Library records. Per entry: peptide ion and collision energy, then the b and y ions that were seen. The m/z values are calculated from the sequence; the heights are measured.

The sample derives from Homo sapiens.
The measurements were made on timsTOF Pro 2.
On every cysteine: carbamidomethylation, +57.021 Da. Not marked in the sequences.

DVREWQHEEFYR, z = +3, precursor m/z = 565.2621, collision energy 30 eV
1. (243.129, 576) "y3++"
2. (371.204, 364) "b3"
3. (440.701, 594) "y6++"
4. (476.225, 735) "b7++"
5. (485.251, 270) "y3"
6. (500.246, 106) "b4"
7. (540.747, 476) "b8++"
8. (605.268, 699) "b9++"
9. (614.293, 970) "y4"
10. (662.291, 311) "y9++"
11. (678.802, 470) "b10++"
12. (686.326, 623) "b5"
13. (740.342, 623) "y10++"
14. (743.336, 940) "y5"
15. (789.876, 452) "y11++"
16. (814.384, 999) "b6"
17. (880.395, 452) "y6"
18. (951.443, 129) "b7"
19. (1008.453, 341) "y7"

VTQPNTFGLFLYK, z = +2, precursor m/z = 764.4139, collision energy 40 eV
1. (310.176, 999) "y2"
2. (329.182, 668) "b3"
3. (423.260, 560) "y3"
4. (570.329, 358) "y4"
5. (683.413, 331) "y5"
6. (740.434, 425) "y6"
7. (887.503, 236) "y7"
8. (988.550, 155) "y8"
9. (1102.593, 310) "y9"
10. (1199.646, 776) "y10"
11. (1327.704, 432) "y11"

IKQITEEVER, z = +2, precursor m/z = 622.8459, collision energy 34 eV
1. (370.245, 346) "b3"
2. (532.273, 394) "y4"
3. (661.315, 324) "y5"
4. (762.363, 999) "y6"
5. (875.447, 259) "y7"
6. (1003.505, 113) "y8"
7. (1131.600, 292) "y9"

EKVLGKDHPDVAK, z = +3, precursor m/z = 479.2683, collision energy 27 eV
1. (317.218, 235) "y3"
2. (357.213, 279) "b3"
3. (432.245, 259) "y4"
4. (454.253, 30) "b8++"
5. (455.243, 259) "y8++"
6. (483.754, 336) "y9++"
7. (529.298, 343) "y5"
8. (540.296, 272) "y10++"
9. (560.293, 272) "b10++"
10. (589.830, 999) "y11++"
11. (609.828, 316) "b11++"
12. (645.346, 282) "b12++"
13. (653.878, 239) "y12++"
14. (666.357, 141) "y6"
15. (781.384, 138) "y7"
16. (966.500, 185) "y9"
17. (1079.584, 30) "y10"

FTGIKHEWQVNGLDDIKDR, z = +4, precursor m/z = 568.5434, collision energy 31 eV
1. (381.193, 437) "y6++"
2. (418.241, 142) "y3"
3. (419.229, 238) "b4"
4. (466.246, 999) "y8++"
5. (500.256, 959) "b8++"
6. (523.267, 681) "y9++"
7. (531.325, 449) "y4"
8. (564.285, 556) "b9++"
9. (572.801, 346) "y10++"
10. (613.819, 488) "b10++"
11. (646.352, 312) "y5"
12. (670.841, 329) "b11++"
13. (684.383, 79) "b6"
14. (699.352, 988) "b12++"
15. (729.870, 369) "y12++"
16. (761.379, 670) "y6"
17. (813.407, 363) "b14++"
18. (813.425, 721) "b7"
19. (862.921, 568) "y14++"
20. (870.921, 460) "b15++"
21. (874.463, 517) "y7"
22. (926.969, 329) "y15++"
23. (931.484, 221) "y8"
24. (983.511, 312) "y16++"
25. (999.505, 272) "b8"
26. (1045.527, 460) "y9"
27. (1144.596, 278) "y10"
28. (1226.632, 51) "b10"